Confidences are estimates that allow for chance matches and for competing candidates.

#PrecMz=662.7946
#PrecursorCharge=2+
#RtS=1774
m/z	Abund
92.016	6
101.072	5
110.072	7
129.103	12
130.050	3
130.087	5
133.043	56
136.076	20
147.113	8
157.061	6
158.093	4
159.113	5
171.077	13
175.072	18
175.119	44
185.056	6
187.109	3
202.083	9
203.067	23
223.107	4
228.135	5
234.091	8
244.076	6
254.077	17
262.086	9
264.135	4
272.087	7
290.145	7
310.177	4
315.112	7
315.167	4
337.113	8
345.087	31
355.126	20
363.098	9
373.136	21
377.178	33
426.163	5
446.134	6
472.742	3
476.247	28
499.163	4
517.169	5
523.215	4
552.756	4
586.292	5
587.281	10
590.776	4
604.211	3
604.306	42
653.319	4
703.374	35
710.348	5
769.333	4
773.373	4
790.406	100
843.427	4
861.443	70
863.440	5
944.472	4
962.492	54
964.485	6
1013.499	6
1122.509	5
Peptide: DSC[Carbamidomethyl]TASVQVSDR - high, 99%
Mods: carbamidomethylation on C3 | Calculated monoisotopic mass: 1323.5725 Da | Share of listed intensity explained: 74% | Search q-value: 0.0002 | Protein: Titin (A0A480SN35) | Species: Sus scrofa | Measured neutral mass: 1323.575 Da
Fragment assignments:
mz,ion
175.119,y1
290.145,y2
377.178,y3
476.247,y4
604.306,y5
703.374,y6
790.406,y7
861.443,y8
962.492,y9
203.067,b2
363.098,b3
158.093,y1-NH3
586.292,y5-H2O
587.281,y5-NH3
773.373,y7-NH3
843.427,y8-H2O
944.472,y9-H2O
472.742,y9-H2O++
552.756,y10-H2O++
185.056,b2-H2O
345.087,b3-H2O
446.134,b4-H2O
517.169,b5-H2O
175.072,a2
159.113,int. SV-CO
187.109,int. SV
228.135,int. VQ
234.091,int. C[Carbamidomethyl]T-CO
244.076,int. C[Carbamidomethyl]T-H2O
262.086,int. C[Carbamidomethyl]T
315.167,int. SVQ
101.072,Q immonium
133.043,C(cam) immonium

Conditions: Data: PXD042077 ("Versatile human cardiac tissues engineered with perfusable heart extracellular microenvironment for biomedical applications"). Sample: Sus scrofa domesticus. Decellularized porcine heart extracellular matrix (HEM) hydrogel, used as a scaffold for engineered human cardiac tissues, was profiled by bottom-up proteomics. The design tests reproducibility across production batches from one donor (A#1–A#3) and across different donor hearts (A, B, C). Sample conditions: material: decellularized heart extracellular matrix hydrogel. The proteins underwent trypsin digestion. Mass spectrometer Q Exactive HF, fragmentation HCD.